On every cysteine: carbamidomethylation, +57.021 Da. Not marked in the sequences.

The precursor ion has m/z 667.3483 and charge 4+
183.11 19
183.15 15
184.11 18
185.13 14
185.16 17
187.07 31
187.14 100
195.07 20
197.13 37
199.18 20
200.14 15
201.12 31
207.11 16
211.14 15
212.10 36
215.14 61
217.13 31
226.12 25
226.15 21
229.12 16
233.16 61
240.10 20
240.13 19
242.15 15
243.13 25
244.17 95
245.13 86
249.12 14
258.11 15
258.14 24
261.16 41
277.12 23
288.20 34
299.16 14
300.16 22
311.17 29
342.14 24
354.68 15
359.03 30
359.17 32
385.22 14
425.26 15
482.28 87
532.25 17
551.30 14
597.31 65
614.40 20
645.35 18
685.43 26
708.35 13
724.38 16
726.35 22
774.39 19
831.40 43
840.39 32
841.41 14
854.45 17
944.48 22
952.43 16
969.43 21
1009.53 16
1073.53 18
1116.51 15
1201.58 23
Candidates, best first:
1. NPFLFKSNKFLTLFENEN(+0.98)GHIR [90%]
PTMs: deamidation on N18; Molecular formula: C124H184N32O34; Precursor mass error: -0.4 ppm; Matched intensity: 26%; Bonds covered: 10 of 21; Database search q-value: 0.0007; Residues whose order the peaks leave open: N1-P2, L4-L13, I21-R22
Identified fragments: 482.28 (y4); 597.31 (y5); 212.10 (b2); 288.20 (y2); 359.17 (b3); 840.39 (y7); 342.14 (b3-NH3); 726.35 (y6); 969.43 (y8); 195.07 (b2-NH3); 184.11 (a2); 425.26 (y3); 1116.51 (y9); 354.68 (y6-H2O++); 299.16 (y5++); 708.35 (y6-H2O)

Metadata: Proteolytic enzyme: trypsin. The fragmentation method was HCD.